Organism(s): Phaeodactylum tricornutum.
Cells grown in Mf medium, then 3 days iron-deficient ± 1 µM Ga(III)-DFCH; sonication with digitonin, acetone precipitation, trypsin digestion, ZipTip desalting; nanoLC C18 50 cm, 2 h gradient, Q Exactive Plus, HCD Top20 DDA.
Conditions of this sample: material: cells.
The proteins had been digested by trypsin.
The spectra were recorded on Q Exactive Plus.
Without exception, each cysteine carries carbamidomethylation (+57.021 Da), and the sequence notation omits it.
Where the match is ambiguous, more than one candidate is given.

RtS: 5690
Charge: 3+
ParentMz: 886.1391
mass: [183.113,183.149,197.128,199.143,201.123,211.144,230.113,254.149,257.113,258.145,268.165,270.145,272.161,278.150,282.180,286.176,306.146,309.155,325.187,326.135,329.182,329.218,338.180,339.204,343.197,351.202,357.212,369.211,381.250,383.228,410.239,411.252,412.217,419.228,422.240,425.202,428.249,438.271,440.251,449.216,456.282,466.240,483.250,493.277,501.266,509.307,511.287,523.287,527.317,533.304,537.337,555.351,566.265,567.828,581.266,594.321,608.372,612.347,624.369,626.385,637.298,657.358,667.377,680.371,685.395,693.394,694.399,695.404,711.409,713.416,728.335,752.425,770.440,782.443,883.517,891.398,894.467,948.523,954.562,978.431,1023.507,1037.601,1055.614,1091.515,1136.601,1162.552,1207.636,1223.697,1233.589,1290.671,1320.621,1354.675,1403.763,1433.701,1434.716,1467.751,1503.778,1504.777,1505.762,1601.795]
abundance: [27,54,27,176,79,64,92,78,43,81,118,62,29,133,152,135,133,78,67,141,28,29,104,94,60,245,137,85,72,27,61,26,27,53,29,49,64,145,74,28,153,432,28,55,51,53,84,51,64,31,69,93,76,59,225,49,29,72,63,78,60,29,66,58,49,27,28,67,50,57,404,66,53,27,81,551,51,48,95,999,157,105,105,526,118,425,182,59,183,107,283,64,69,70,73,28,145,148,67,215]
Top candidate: VVSLGVASGIATPALSAALSYFDQYR
Chance of being right: 99%
Also possible: nothing close
Modified residues: none | Molecular formula: C121H190N30O37 | Matched intensity: 67% | Bonds covered: 21 of 25 | Source protein: 6-phosphogluconate dehydrogenase, decarboxylating (PTTT1_LOCUS53781, A0A8J9TGI3) | Residues: 205-230 | Precursor neutral mass: 2655.395 Da | Residues the ladder does not order: L4-G5, P13-A14, Y25-R26
Marked peaks: 978.431: y7, 891.398: y6, 1091.515: y8, 466.240: y3, 1162.552: y9, 728.335: y5, 1320.621: y11, 581.266: y4, 1601.795: y14, 1233.589: y10, 199.143: b2, 456.282: b5, 282.180: int(PAL), 438.271: b5-H2O, 357.212: int(VSLG), 286.176: b3, 268.165: b3-H2O, 1055.614: b12, 1037.601: b12-H2O, 338.180: y2, 954.562: b11, 555.351: b6, 230.113: int(SAA), 369.211: int(PALS), 511.287: int(PALSAA), 883.517: b10, 258.145: int(SLG), 201.123: int(SL), 254.149: int(ALS-H2O), 626.385: b7, 440.251: int(PALSA), 1434.716: y12 isotope, 381.250: b4-H2O, 1433.701: y12, 537.337: b6-H2O, 695.404: b8-H2O, 752.425: b9-H2O, 270.145: int(ATP), 343.197: int(GIAT), 1223.697: b14, 713.416: b8, 770.440: b9, 272.161: int(ALS), 608.372: b7-H2O, 449.216: y3-NH3, 329.182: int(ASGI), 383.228: int(IATP), 183.113: int(SL-H2O)